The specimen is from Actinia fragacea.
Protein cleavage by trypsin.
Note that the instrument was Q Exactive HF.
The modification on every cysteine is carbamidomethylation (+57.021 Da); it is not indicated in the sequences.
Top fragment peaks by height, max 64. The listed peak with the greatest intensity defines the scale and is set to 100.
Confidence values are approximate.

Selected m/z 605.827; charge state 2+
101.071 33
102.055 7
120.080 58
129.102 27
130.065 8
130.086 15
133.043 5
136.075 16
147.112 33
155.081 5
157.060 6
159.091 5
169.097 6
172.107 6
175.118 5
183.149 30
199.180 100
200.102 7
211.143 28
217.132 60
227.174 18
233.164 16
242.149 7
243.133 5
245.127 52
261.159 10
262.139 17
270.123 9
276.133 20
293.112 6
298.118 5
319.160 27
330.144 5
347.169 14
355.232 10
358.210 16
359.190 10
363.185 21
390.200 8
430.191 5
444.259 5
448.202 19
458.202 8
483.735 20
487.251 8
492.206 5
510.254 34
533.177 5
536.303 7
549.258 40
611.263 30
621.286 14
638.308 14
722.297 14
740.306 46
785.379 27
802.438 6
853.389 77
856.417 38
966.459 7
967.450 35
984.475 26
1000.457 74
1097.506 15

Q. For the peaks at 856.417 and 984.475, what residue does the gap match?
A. With a residue mass of 128.059, glutamine (Q) matches the gap of 128.058.

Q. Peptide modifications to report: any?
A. No, none to report.

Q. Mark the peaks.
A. 199.180 -> a2; 120.080 -> immonium F; 856.417 -> y7; 967.450 -> y8-NH3; 510.254 -> y4; 147.112 -> y1; 101.071 -> immonium Q; 129.102 -> y1-H2O; 785.379 -> y6; 984.475 -> y8; 363.185 -> y3; 483.735 -> y8-H2O²⁺; 227.174 -> b2; 262.139 -> y2; 130.086 -> y1-NH3; 347.169 -> int. QAF; 621.286 -> y5-NH3; 638.308 -> y5; 355.232 -> b3; 966.459 -> y8-H2O; 492.206 -> int. QFTD

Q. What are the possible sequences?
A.
  LIQAFQFTDK - 99%
Likely co-fragmented peptide: LPFIEYEGDK/2 at m/z 605.80, with 211.143 -> b2; 319.160 -> y3; 358.210 -> b3; 448.202 -> y4; 611.263 -> y5; 740.306 -> y6; 853.389 -> y7; 1000.457 -> y8; 1097.506 -> y9